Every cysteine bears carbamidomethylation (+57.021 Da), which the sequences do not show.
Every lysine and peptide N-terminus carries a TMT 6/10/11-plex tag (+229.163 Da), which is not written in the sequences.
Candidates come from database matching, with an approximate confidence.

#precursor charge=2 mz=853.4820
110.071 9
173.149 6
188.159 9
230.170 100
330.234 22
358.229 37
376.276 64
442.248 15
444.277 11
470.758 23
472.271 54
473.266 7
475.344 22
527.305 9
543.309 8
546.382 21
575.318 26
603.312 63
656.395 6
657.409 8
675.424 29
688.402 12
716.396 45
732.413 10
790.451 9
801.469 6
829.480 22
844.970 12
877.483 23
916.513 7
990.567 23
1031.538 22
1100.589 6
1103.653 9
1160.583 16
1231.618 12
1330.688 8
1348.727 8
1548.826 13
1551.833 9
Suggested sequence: QNMILSDEAVK [0.99]
Modifications: only the fixed ones
Elemental formula: C68[13C]8H130N16[15N]2O23S
Matched intensity: 83%
Protein match: Transport and Golgi organization protein 1 homolog (Mia3, Q8BI84)
Protein's organism: Mus musculus
Observed mass: 1704.949 Da
Interpreted peaks: 230.17 = intact tag; 330.23 = a1; 358.23 = b1; 376.28 = y1; 444.28 = a2; 472.27 = b2; 475.34 = y2; 546.38 = y3; 575.32 = a3; 603.31 = b3; 657.41 = y4-H2O; 675.42 = y4; 688.40 = a4; 716.40 = b4; 790.45 = y5; 829.48 = b5; 844.97 = prec-NH3++; 877.48 = y6; 916.51 = b6; 990.57 = y7; 1031.54 = b7; 1103.65 = y8; 1160.58 = b8; 1231.62 = b9; 1330.69 = b10; 1348.73 = y10

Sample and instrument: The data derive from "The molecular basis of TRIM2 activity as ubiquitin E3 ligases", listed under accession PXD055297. Organisms in this study: Homo sapiens and Mus musculus. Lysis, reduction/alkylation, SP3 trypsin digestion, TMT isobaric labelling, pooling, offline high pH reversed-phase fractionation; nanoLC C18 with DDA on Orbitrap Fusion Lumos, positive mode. Conditions of this sample: method: TMT isobaric labelling, high pH reversed-phase fractionation, nanoLC-MS/MS DDA; fraction: fraction 11. Proteolysis was carried out with trypsin. Acquired with HCD fragmentation.